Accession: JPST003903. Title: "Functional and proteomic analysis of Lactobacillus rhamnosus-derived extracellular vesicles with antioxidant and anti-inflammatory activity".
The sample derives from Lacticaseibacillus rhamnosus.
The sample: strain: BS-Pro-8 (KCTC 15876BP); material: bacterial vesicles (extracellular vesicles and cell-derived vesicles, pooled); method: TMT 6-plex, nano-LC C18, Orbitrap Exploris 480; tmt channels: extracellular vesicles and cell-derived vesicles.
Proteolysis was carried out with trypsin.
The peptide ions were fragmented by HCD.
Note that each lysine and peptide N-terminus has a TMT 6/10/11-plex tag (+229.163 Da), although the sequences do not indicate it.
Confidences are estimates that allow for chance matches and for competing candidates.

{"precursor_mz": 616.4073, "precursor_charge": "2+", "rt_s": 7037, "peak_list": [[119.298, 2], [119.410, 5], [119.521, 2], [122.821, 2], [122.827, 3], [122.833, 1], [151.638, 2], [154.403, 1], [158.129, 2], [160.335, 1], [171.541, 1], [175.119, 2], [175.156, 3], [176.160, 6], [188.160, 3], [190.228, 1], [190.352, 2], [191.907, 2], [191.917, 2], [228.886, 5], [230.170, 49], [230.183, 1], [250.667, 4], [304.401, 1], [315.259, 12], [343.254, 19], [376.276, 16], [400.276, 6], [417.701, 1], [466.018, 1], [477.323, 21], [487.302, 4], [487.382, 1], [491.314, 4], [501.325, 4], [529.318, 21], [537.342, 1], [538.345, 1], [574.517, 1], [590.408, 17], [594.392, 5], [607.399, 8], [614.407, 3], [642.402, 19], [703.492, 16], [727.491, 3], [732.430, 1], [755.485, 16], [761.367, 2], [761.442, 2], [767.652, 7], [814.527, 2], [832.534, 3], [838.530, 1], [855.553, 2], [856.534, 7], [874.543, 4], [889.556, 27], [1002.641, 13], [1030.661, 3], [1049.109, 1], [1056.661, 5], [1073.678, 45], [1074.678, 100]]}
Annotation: y1 = 376.276, y2 = 477.323, y3 = 590.408, y4 = 703.492, y5 = 832.534, y6 = 889.556, b1 = 343.254, b2 = 400.276, b3 = 529.318, b4 = 642.402, b5 = 755.485, b6 = 856.534, y5-18 = 814.527, b6-18 = 838.530, a1 = 315.259, a3 = 501.325, a4 = 614.407, a5 = 727.491, precursor-18^2 = 607.399, intact tag = 230.170
Candidate: LGELLTK
Probability correct: 0.99
Alternative assignments: none
Modifications: only the fixed ones; Formula: C51[13C]8H104N10[15N]2O15; Intensity explained: 51%; Residues whose order the peaks leave open: none